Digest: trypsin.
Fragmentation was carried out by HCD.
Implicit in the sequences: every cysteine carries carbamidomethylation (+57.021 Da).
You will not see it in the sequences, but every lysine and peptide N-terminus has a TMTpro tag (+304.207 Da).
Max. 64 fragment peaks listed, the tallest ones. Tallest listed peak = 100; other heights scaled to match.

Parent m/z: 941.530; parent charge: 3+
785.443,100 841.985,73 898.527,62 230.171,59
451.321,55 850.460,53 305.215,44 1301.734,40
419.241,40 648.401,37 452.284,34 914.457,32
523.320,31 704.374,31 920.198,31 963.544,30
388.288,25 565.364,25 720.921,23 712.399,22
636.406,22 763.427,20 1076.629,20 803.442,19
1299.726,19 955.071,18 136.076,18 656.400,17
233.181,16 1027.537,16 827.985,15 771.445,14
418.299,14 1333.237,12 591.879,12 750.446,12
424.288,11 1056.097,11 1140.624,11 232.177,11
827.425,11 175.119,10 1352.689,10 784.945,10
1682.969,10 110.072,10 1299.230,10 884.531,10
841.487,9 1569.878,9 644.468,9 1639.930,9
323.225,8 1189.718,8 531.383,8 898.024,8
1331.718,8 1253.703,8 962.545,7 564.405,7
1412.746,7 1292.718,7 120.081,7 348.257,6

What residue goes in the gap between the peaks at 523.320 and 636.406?
Gap: 113.086 | Match: leucine or isoleucine (L/I) | Residue mass: 113.084

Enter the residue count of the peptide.
Peptide length = 16 residues.

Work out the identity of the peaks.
[(451.321, "y1"), (565.364, "y2"), (712.399, "y3"), (827.425, "y4"), (914.457, "y5"), (1027.537, "y6"), (1140.624, "y7"), (1253.703, "y8"), (452.284, "b1"), (523.320, "b2"), (636.406, "b3"), (750.446, "b4"), (591.879, "b5²⁺"), (656.400, "b6²⁺"), (720.921, "b7²⁺"), (1569.878, "b8"), (785.443, "b8²⁺"), (1682.969, "b9"), (841.985, "b9²⁺"), (898.527, "b10²⁺"), (955.071, "b11²⁺"), (1056.097, "b13²⁺"), (648.401, "y3-CH4SO"), (763.427, "y4-CH4SO"), (850.460, "y5-CH4SO"), (963.544, "y6-CH4SO"), (1076.629, "y7-CH4SO"), (1189.718, "y8-CH4SO"), (424.288, "a1"), (920.198, "prec-CH4SO³⁺"), (120.081, "immonium F"), (305.215, "cleaved tag")]

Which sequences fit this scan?
FAINKEEEILLSDM[+15.9949]NK (0.99)

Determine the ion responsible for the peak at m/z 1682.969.
Assignment for m/z 1682.969: b9, i.e. the first 9 residues (FAINKEEEI), charge 1+.